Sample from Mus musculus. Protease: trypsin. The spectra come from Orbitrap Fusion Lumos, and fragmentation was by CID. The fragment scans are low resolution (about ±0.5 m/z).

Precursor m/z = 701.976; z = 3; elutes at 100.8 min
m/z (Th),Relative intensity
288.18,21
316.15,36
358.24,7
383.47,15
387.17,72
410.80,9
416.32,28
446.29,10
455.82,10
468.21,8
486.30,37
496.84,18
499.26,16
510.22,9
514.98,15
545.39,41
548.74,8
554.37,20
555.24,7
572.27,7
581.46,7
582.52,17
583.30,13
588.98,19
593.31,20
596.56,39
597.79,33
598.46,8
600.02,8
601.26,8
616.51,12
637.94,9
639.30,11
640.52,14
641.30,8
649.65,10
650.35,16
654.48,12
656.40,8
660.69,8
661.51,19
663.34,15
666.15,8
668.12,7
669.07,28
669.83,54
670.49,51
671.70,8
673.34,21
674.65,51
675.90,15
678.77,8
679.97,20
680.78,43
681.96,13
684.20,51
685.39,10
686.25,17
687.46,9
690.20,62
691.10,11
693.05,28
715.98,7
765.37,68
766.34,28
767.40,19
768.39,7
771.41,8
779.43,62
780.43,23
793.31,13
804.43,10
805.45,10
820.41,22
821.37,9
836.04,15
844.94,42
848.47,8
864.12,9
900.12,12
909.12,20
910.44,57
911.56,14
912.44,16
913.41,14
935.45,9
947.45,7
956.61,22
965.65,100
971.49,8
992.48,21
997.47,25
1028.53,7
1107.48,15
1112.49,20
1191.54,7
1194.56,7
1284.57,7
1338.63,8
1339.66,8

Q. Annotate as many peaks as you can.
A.
  288.18 y2
  416.32 y3
  545.39 y4
  673.34 y5
  820.41 y6
  410.80 y6(2+)
  935.45 y7
  468.21 y7(2+)
  992.48 y8
  496.84 y8(2+)
  1107.48 y9
  554.37 y9(2+)
  1194.56 y10
  663.34 y11(2+)
  446.29 b2
  593.31 b3
  650.35 b4
  779.43 b5
  910.44 b6
  997.47 b7
  1112.49 b8
  1284.57 b10
  844.94 b13(2+)
  909.12 b14(2+)
  965.65 b15(2+)
  656.40 y5-17
  836.04 b13-18(2+)
  956.61 b15-18(2+)
  821.37 y6 13C
  911.56 b6 13C

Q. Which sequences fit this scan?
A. [TMT6plex]-DTFGEMSDGDM[Oxidation]QEQLR (confident)

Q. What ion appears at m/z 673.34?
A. The ion at m/z 673.34 is y5, corresponding to the last 5 residues (QEQLR), charge 1+.

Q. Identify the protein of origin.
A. Matrix-remodeling-associated protein 7 (Mxra7, Q9CZH7), residues 159 to 174.

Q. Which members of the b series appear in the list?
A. b2, b3, b4, b5, b6, b7, b8, b10, b13, b14 and b15.

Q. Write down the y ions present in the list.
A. y2, y3, y4, y5, y6, y7, y8, y9, y10 and y11.